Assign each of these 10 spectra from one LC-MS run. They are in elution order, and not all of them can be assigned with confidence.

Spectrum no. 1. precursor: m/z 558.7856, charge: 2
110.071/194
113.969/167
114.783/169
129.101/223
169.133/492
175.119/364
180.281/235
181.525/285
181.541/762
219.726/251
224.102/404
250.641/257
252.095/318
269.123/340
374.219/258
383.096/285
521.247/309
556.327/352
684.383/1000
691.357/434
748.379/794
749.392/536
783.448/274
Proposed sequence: NGPVGAVM[Oxidation]AQR selected as M+1
Reliability: very strong
Molecular formula: C45H78N16O15S; Backbone bonds with an ion: 6 of 10; Stretches of unproven order: N1-P3, A6-V7, A9-Q10
Peak assignments:
175.119: y1
252.095: b3-NH3
269.123: b3
374.219: y3
521.247: y4
684.383: y7-CH4SO
691.357: y6
748.379: y7
749.392: b9-CH4SO
783.448: y8-CH4SO

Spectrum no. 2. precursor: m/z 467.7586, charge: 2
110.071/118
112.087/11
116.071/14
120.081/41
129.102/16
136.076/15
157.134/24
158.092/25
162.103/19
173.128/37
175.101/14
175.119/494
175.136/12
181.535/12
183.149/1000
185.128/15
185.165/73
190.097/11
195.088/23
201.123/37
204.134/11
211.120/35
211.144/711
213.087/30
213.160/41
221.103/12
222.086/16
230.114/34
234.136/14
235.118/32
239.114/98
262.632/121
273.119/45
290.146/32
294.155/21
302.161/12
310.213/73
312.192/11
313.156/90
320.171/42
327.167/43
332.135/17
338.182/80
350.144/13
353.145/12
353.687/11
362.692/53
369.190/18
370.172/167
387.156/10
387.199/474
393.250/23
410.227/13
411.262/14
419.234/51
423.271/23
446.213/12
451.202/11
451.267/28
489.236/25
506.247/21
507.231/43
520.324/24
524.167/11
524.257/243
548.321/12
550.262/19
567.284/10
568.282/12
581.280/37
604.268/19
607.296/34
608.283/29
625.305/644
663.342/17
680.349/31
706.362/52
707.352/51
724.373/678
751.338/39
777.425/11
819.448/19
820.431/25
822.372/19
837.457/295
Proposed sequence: PLVTHPDR
Reliability: very strong
Molecular formula: C41H67N13O12; Precursor error: -0.6 ppm; Backbone bonds with an ion: 7 of 7; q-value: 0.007; Stretches of unproven order: none
Peak assignments:
110.071: immonium H
112.087: immonium R-NH3
158.092: y1-NH3
173.128: int. VT-CO
175.119: y1
183.149: a2
185.165: int. LV-CO
201.123: int. VT
211.120: int. TH-CO
211.144: b2
213.087: int. PD
213.160: int. LV
221.103: int. TH-H2O
235.118: int. HP
239.114: int. TH
262.632: y4++
273.119: y2-NH3
290.146: y2
310.213: b3
313.156: y5++
320.171: int. VTH-H2O
338.182: int. VTH
350.144: int. HPD
353.687: y6-H2O++
362.692: y6++
369.190: y3-H2O
370.172: y3-NH3
387.199: y3
393.250: b4-H2O
410.227: y7-H2O++
411.262: b4
419.234: y7++
451.267: int. LVTH
506.247: y4-H2O
507.231: y4-NH3
520.324: a5
524.257: y4
548.321: b5
607.296: y5-H2O
608.283: y5-NH3
625.305: y5
706.362: y6-H2O
707.352: y6-NH3
724.373: y6
819.448: y7-H2O
820.431: y7-NH3
837.457: y7

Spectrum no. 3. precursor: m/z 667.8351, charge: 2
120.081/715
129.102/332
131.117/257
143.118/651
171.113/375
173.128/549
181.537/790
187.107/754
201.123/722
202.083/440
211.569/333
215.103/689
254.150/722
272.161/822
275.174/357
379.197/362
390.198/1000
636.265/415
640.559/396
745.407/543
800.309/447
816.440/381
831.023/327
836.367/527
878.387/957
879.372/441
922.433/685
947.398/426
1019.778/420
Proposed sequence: LGAEM[Oxidation]AEELLNK selected as M+1
Reliability: moderate
Peak assignments:
129.102: y1-H2O
143.118: a2
171.113: b2
745.407: y6
816.440: y7

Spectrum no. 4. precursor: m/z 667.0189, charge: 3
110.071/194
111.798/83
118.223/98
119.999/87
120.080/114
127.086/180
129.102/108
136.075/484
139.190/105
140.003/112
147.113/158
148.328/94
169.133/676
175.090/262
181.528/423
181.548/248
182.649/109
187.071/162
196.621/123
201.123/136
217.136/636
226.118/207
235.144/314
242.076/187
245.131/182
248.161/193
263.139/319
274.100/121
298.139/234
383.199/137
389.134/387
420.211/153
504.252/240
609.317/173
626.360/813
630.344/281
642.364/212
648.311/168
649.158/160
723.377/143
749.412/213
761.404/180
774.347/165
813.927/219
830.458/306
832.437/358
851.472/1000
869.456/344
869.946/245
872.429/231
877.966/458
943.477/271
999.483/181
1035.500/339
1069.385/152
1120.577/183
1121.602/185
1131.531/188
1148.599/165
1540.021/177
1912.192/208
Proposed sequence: SLDQATAIDPRVAEVPSTK selected as M+1
Reliability: very weak
Close rivals: SLDQ[Deamidated]ATAIDPRVAEVPSTK (very weak)
Peak assignments, assuming the first:
129.102: y1-H2O
147.113: y1
201.123: b2
248.161: y2
298.139: b3-H2O
830.458: y8
832.437: b16++

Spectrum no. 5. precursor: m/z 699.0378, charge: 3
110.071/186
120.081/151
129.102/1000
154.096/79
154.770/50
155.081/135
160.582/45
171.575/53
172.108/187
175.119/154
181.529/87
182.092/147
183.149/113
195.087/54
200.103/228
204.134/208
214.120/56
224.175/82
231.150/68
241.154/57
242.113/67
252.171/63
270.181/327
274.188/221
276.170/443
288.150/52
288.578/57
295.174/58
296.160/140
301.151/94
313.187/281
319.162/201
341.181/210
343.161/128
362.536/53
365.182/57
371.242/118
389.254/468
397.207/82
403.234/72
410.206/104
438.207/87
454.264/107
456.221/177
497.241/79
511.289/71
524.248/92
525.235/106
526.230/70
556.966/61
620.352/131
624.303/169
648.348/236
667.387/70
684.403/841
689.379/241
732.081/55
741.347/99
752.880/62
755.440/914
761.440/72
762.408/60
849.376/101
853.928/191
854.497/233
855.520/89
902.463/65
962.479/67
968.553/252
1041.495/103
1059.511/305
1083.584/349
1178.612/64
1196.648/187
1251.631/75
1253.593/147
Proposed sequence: FKLPSGVIGHPITYEHN[Deamidated]GK
Reliability: strong
Molecular formula: C97H147N25O27; Precursor error: +0.8 ppm; Backbone bonds with an ion: 8 of 18; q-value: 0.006; Stretches of unproven order: F1-K2, P4-I8, G9-H10, P11-I12, T13-E15, G18-K19
Peak assignments:
110.071: immonium H
120.081: immonium F
129.102: y1-H2O
204.134: y2
242.113: int. PSG
270.181: int. GVI
276.170: b2
301.151: y3-H2O
319.162: y3
341.181: int. PSGV
371.242: b3-H2O
389.254: b3
438.207: y4-H2O
454.264: int. PSGVI
456.221: y4
511.289: int. PSGVIG
752.880: y14-H2O++
849.376: y7
853.928: y16++
1041.495: y9-H2O
1059.511: y9
1253.593: y11

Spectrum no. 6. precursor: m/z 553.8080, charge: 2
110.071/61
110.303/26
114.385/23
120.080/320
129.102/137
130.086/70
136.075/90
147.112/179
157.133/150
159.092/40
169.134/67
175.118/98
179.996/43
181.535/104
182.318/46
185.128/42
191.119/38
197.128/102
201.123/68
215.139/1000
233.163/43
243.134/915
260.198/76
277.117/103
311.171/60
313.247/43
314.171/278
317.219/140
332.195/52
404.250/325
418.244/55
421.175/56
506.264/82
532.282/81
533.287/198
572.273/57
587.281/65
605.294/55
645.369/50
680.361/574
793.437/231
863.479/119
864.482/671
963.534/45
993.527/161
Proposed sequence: LEAIFESGIK
Reliability: very strong
Molecular formula: C51H83N11O16; Precursor error: -0.4 ppm; Backbone bonds with an ion: 9 of 9; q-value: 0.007; Stretches of unproven order: none
Peak assignments:
120.080: immonium F
129.102: y1-H2O
130.086: y1-NH3
147.112: y1
157.133: int. AI-CO
185.128: int. AI
215.139: a2
243.134: b2
260.198: y2
277.117: int. FE
314.171: b3
317.219: y3
332.195: int. AIF
404.250: y4
421.175: int. FESG
533.287: y5
680.361: y6
793.437: y7
864.482: y8
993.527: y9

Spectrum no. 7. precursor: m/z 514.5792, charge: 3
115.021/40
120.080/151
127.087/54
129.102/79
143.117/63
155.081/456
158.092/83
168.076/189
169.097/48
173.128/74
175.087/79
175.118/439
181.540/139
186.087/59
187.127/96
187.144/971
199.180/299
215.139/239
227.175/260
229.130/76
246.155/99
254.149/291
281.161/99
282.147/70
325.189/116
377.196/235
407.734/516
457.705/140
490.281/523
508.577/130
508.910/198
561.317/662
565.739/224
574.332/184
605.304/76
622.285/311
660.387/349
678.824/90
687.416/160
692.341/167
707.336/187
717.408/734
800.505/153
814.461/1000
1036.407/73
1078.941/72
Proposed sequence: QGILTDAESDLMAR, carrying a sodium ion in place of a proton (+21.982 Da) at an undetermined site
Reliability: strong
Peak assignments:
158.092: a2
168.076: b2-H2O
175.118: y1
186.087: b2
229.130: y2-NH3
246.155: y2
281.161: b3-H2O
282.147: b3-NH3
377.196: y3
457.705: y8++
490.281: y4
508.577: parent-H2O+++
508.910: parent-NH3+++
565.739: y10++
605.304: y5
622.285: y11++
678.824: y12++
692.341: y6
707.336: y13++

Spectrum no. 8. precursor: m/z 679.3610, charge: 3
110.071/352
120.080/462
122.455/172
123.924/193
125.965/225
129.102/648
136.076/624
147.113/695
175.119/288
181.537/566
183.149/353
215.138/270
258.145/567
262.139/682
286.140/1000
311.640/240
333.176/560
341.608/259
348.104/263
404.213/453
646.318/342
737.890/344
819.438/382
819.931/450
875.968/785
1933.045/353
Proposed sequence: N[Deamidated]GIIYTLNRETGSLVAADK
Reliability: strong
Molecular formula: C88H146N24O31; Precursor error: +1.3 ppm; Backbone bonds with an ion: 6 of 18; Stretches of unproven order: N1-I3, I4-Y5, T6-V15
Peak assignments:
129.102: y1-H2O
136.076: immonium Y
147.113: y1
215.138: int. TL
258.145: a3
262.139: y2
286.140: b3
333.176: y3
404.213: y4
737.890: y14++
875.968: y16++

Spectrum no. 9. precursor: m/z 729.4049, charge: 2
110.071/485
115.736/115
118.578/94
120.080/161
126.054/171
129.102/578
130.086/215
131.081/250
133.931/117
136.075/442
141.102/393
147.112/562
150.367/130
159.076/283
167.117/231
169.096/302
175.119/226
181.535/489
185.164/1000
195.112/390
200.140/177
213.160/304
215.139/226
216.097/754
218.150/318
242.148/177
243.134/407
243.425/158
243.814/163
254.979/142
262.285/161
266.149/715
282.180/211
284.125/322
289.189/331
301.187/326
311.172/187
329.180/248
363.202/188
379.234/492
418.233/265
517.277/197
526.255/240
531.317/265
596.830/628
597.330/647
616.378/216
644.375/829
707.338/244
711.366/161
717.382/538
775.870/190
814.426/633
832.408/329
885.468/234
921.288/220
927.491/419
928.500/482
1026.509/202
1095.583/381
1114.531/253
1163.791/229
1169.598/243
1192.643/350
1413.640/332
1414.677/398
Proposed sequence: PPAPPLAPGELEAAK
Reliability: very strong
Molecular formula: C67H108N16O20; Precursor error: +1.8 ppm; Backbone bonds with an ion: 11 of 14; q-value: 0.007; Stretches of unproven order: P5-L6, G9-E10
Peak assignments:
129.102: y1-H2O
130.086: y1-NH3
147.112: y1
167.117: a2
195.112: b2
200.140: y2-H2O
218.150: y2
266.149: b3
282.180: int. PLA
284.125: int. PGE
289.189: y3
363.202: b4
379.234: int. APPL
418.233: y4
531.317: y5
596.830: y12++
597.330: y12++ 13C
616.378: a7
644.375: b7
717.382: y7
814.426: y8
885.468: y9
927.491: b10
928.500: b10 13C
1192.643: y12

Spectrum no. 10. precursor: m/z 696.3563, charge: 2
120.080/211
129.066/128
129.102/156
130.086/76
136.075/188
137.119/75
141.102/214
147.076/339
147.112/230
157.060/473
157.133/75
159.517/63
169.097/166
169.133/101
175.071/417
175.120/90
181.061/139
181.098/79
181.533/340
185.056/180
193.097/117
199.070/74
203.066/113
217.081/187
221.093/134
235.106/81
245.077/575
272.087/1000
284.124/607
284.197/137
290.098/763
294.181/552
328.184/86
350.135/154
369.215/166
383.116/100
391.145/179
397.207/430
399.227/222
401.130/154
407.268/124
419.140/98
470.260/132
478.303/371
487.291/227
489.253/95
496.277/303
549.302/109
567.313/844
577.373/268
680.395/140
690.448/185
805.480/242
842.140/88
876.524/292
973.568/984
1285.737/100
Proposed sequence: SSDEPADIVAIFK
Reliability: very strong
Molecular formula: C62H98N14O22; Precursor error: +0.0 ppm; Backbone bonds with an ion: 11 of 12; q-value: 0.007; Stretches of unproven order: none
Peak assignments:
120.080: immonium F
129.102: y1-H2O
130.086: y1-NH3
141.102: int. PA-CO
147.076: a2
147.112: y1
157.060: b2-H2O
169.097: int. PA
175.071: b2
185.056: int. SD-H2O
203.066: int. SD
217.081: int. DE-CO
245.077: int. DE
272.087: b3-H2O
284.124: int. PAD
284.197: int. IVA
290.098: b3
294.181: y2
328.184: int. DIV
391.145: a4
397.207: int. PADI
399.227: int. ADIV
401.130: b4-H2O
407.268: y3
419.140: b4
478.303: y4
487.291: y9++
496.277: int. PADIV
567.313: int. PADIVA
577.373: y5
690.448: y6
805.480: y7
876.524: y8
973.568: y9

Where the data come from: Derived from Methylomirabilis (SeqCode). Sample details: treatment: methane-dependent complete denitrification; method: LC-MS/MS data-dependent acquisition. Proteins were proteolysed with trypsin. These are HCD spectra.